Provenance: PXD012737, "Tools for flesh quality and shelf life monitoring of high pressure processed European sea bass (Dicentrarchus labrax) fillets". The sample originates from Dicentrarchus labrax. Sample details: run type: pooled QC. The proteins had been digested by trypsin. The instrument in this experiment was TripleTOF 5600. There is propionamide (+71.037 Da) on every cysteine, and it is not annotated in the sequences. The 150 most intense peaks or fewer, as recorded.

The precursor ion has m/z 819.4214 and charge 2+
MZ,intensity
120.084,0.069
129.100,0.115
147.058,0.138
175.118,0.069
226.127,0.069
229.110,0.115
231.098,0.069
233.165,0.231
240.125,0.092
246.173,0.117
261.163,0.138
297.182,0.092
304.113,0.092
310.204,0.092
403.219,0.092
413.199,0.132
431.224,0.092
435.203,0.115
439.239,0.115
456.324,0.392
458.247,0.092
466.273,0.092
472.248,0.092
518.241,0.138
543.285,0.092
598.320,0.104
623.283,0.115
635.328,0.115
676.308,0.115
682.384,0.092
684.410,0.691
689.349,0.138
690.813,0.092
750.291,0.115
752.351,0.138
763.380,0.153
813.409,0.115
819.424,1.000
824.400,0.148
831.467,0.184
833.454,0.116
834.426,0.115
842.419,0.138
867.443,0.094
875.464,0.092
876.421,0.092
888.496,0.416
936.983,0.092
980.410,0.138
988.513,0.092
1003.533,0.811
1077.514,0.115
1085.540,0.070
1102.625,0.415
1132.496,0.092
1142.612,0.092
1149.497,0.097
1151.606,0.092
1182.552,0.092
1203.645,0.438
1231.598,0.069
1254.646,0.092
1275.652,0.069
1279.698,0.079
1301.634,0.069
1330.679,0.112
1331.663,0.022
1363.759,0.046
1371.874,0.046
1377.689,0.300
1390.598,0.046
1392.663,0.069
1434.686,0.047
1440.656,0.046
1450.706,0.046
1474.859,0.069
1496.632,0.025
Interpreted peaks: 456.324 (y4), 684.410 (y6 +PM), 831.467 (y7 +F), 888.496 (y8 +G), 1003.533 (y9 +D), 1203.645 (y11 +TV), 1377.689 (y12 +C), 689.349 (y12 2+), 261.163 (b2 +LF), 435.203 (b3 +C), 635.328 (b5 +TV), 1182.552 (b10), 1392.663 (b12 +PI), 543.285 (y10-NH3 2+), 518.241 (b4-H2O), 233.165 (a2), 819.424 (precursor 2+), 439.239 (PMPI internal), 120.084 (imm. F)
Best candidate: LFCTVDGFPMPIVK (confident)
PTMs: only the fixed ones
Calculated mass: 1636.8357 Da
Mass error: -4.6 ppm
Neutral mass: 1636.828 Da
Order not shown by the fragments: L1-F2, T4-V5, P9-M10, P11-I12, V13-K14